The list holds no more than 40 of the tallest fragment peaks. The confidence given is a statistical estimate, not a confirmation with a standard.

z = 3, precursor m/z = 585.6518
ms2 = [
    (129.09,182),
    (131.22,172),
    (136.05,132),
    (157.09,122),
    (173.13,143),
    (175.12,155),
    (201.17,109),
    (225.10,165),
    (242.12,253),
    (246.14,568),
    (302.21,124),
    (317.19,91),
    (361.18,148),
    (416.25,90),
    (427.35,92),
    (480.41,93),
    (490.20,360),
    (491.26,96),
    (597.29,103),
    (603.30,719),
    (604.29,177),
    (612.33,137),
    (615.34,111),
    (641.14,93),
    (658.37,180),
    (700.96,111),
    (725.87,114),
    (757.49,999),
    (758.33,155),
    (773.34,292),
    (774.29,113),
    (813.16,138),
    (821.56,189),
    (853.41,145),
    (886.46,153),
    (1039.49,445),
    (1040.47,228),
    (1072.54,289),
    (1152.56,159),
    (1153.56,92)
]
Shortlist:
#1 LQIK[+43.0058]VNNEGIIEDAR [35%]
Neutral mass: 1753.934 Da
Ions assigned:
- y(1)-H2O, 157.09
- y(1), 175.12
- b(2)-NH3, 225.10
- b(2), 242.12
- y(2), 246.14
- y(5)²⁺, 302.21
- y(3), 361.18
- b(7)²⁺, 427.35
- y(4), 490.20
- y(4) M+1, 491.26
- y(5), 603.30
- y(5) M+1, 604.29
- y(11)²⁺, 615.34
- y(12)²⁺, 700.96
- y(13)²⁺, 757.49
- y(7), 773.34
- y(7) M+1, 774.29
- y(14)²⁺, 821.56
- b(7), 853.41
- b(9), 1039.49
- b(9) M+1, 1040.47
- b(10), 1152.56
- b(10) M+1, 1153.56

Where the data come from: Digest: trypsin. The mass spectrometer used was Orbitrap Fusion, with HCD as the fragmentation method. Fragment tolerance: 0.5 m/z.